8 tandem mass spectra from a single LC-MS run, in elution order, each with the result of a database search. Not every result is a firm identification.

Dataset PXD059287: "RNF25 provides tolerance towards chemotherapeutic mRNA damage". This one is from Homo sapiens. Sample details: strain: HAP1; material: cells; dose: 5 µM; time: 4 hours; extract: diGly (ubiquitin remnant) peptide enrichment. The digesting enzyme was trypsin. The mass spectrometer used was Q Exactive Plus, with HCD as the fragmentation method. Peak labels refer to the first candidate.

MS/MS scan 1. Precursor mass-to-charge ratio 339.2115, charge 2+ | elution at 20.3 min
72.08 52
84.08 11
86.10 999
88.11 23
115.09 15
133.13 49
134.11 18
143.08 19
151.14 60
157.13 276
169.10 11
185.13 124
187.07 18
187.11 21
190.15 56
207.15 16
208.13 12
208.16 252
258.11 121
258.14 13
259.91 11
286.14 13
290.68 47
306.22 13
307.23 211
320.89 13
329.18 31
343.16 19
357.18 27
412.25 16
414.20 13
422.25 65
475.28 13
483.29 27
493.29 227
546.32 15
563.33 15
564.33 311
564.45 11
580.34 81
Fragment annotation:
| m/z | ion |
|---|---|
| 151.14 | y1 |
| 208.16 | y2 |
| 307.23 | y3 |
| 422.25 | y4 |
| 493.29 | y5 |
| 564.33 | y6 |
| 185.13 | b2 |
| 133.13 | y1-H2O |
| 134.11 | y1-NH3 |
| 190.15 | y2-H2O |
| 475.28 | y5-H2O |
| 546.32 | y6-H2O |
| 157.13 | a2 |
| 115.09 | int AA-CO |
| 143.08 | int AA |
| 187.07 | int AD |
| 258.11 | int AAD |
| 286.14 | int ADV |
| 343.16 | int ADVG |
| 357.18 | int AADV |
| 72.08 | Imm-V |
| 86.10 | Imm-L/I |
What it could be:
#1 LAADVGK(+4) | confident
Precursor mass error: +4.0 ppm | Matched intensity: 88% | Order not fixed by the main ion series: none

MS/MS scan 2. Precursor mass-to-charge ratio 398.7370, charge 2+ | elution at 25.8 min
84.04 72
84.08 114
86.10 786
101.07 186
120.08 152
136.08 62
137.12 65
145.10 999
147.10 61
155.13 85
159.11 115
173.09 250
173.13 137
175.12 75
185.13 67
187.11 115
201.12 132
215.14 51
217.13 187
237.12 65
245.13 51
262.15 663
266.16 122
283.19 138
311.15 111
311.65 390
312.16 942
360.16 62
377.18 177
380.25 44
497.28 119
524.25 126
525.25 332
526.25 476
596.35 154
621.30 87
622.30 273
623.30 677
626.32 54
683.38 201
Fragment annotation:
| m/z | ion |
|---|---|
| 155.13 | y1 |
| 283.19 | y2 |
| 497.28 | y4 |
| 596.35 | y5 |
| 683.38 | y6 |
| 201.12 | b2 |
| 137.12 | y1-H2O |
| 266.16 | y2-NH3 |
| 173.13 | a2 |
| 84.04 | Imm-Q-NH3 |
| 86.10 | Imm-L/I |
| 101.07 | Imm-Q |
What it could be:
#1 LSVVDQK(+8) | fairly confident
Precursor mass error: +1.6 ppm | Matched intensity: 24% | Protein: Something about silencing protein 10 (UTP3, Q9NQZ2) | Order not fixed by the main ion series: V4-D5

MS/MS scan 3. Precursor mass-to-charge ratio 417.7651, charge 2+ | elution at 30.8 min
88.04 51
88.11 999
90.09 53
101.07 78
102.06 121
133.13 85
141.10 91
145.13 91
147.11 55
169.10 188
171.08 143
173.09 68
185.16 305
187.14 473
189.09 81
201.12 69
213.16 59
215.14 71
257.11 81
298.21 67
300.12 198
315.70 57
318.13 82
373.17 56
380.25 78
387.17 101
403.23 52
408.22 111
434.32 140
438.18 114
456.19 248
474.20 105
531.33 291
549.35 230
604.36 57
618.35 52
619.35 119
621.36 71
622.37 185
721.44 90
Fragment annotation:
| m/z | ion |
|---|---|
| 380.25 | y3 |
| 622.37 | y5 |
| 721.44 | y6 |
| 213.16 | b2 |
| 133.13 | y1-H2O |
| 604.36 | y5-H2O |
| 185.16 | a2 |
| 101.07 | Imm-Q |
| 102.06 | Imm-E |
What it could be:
#1 LVELTQK(+4) | tentative

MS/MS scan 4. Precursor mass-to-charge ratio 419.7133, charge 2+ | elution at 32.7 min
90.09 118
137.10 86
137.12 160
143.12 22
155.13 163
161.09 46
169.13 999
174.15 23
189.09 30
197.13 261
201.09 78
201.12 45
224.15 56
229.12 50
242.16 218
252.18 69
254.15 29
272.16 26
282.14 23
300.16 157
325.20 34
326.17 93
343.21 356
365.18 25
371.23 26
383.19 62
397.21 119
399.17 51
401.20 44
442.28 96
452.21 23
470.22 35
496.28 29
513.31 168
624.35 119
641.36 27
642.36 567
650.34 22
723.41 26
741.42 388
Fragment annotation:
| m/z | ion |
|---|---|
| 155.13 | y1 |
| 252.18 | y2 |
| 650.34 | y5 |
| 189.09 | b2 |
| 137.12 | y1-H2O |
| 161.09 | a2 |
What it could be:
#1 TSPWDPK(+8) | doubtful

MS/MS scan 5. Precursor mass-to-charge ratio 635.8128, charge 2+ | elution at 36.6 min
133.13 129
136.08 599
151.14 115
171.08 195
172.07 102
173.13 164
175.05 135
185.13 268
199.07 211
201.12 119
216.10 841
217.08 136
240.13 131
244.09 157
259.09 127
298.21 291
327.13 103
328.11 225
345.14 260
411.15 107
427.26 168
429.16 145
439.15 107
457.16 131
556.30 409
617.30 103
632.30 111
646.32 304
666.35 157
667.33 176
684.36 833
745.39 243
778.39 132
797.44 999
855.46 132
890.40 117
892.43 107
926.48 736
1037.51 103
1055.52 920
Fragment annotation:
| m/z | ion |
|---|---|
| 185.13 | y1 |
| 298.21 | y2 |
| 427.26 | y3 |
| 556.30 | y4 |
| 684.36 | y5 |
| 797.44 | y6 |
| 926.48 | y7 |
| 1055.52 | y8 |
| 216.10 | b2 |
| 345.14 | b3 |
| 666.35 | y5-H2O |
| 667.33 | y5-NH3 |
| 1037.51 | y8-H2O |
| 199.07 | b2-NH3 |
| 327.13 | b3-H2O |
| 328.11 | b3-NH3 |
| 457.16 | b4-NH3 |
| 244.09 | int NE |
| 259.09 | int EE |
What it could be:
#1 TNEELQEELR(+10) | confident
Precursor mass error: +2.7 ppm | Matched intensity: 67% | Protein: Protein MCM10 homolog (MCM10, Q7L590) | Order not fixed by the main ion series: T1-N2

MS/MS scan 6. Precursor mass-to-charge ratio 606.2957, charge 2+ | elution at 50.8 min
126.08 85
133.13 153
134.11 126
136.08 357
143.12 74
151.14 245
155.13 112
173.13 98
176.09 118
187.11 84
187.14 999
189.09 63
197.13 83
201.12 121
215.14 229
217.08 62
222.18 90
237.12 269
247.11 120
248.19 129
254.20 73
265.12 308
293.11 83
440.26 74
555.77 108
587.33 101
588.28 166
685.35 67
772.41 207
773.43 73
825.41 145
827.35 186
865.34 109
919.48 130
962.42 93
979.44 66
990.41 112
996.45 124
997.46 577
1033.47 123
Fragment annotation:
| m/z | ion |
|---|---|
| 155.13 | y1 |
| 254.20 | y2 |
| 440.26 | y4 |
| 587.33 | y5 |
| 772.41 | y7 |
| 919.48 | y8 |
| 293.11 | b2 |
| 265.12 | a2 |
| 136.08 | Imm-Y |
What it could be:
#1 EYFGQFGEVK(+8) | fairly confident
Precursor mass error: +1.5 ppm | Matched intensity: 22% | Protein: RNA-binding protein Musashi homolog 1 (MSI1, O43347) | Order not fixed by the main ion series: E1-Y2, G4-Q5, G7-E8

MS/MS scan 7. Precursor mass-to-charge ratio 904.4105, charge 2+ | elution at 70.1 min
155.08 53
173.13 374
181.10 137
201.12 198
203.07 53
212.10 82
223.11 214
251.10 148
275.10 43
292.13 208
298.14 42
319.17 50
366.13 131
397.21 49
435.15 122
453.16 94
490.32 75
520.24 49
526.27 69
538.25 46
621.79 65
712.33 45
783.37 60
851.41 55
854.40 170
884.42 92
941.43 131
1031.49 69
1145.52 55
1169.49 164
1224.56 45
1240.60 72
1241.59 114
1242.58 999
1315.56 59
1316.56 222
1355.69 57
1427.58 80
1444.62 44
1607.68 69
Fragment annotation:
| m/z | ion |
|---|---|
| 526.27 | y3 |
| 712.33 | y5 |
| 783.37 | y6 |
| 884.42 | y7 |
| 1031.49 | y8 |
| 1145.52 | y9 |
| 1242.58 | y10 |
| 621.79 | y10^2 |
| 251.10 | b2 |
| 366.13 | b3 |
| 453.16 | b4 |
| 1224.56 | y10-H2O |
| 435.15 | b4-H2O |
| 223.11 | a2 |
| 173.13 | int SL-CO |
| 201.12 | int SL |
| 203.07 | int DS |
| 212.10 | int PN |
What it could be:
#1 SYDSLPNFTAADC[+125.0477]LR[+10.0083] | fairly confident
Protein: Protein FAM91A1 (FAM91A1, Q658Y4)

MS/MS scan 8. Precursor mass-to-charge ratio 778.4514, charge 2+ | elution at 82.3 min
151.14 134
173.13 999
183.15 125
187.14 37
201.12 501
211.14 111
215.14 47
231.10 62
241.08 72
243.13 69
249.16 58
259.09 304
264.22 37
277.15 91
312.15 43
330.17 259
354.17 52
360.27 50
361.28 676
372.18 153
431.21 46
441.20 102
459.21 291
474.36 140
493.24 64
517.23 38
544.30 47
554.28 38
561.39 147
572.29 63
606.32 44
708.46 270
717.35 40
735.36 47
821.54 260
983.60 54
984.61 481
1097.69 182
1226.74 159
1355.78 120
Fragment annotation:
| m/z | ion |
|---|---|
| 151.14 | y1 |
| 264.22 | y2 |
| 361.28 | y3 |
| 474.36 | y4 |
| 561.39 | y5 |
| 708.46 | y6 |
| 821.54 | y7 |
| 984.61 | y8 |
| 1097.69 | y9 |
| 1226.74 | y10 |
| 1355.78 | y11 |
| 201.12 | b2 |
| 330.17 | b3 |
| 459.21 | b4 |
| 572.29 | b5 |
| 735.36 | b6 |
| 312.15 | b3-H2O |
| 441.20 | b4-H2O |
| 554.28 | b5-H2O |
| 717.35 | b6-H2O |
| 173.13 | a2 |
| 431.21 | a4 |
| 183.15 | int LP-CO |
| 211.14 | int LP |
| 215.14 | int LE-CO |
| 231.10 | int EE-CO |
| 241.08 | int EE-H2O |
| 243.13 | int LE |
| 249.16 | int IY-CO |
| 259.09 | int EE |
| 277.15 | int IY |
| 354.17 | int LEE-H2O |
| 372.18 | int LEE |
What it could be:
#1 SLEEIYLFSLPIK(+4) | confident
Precursor mass error: +2.3 ppm | Matched intensity: 95% | Protein: Small ribosomal subunit protein uS5 (RPS2, P15880) | Order not fixed by the main ion series: S1-L2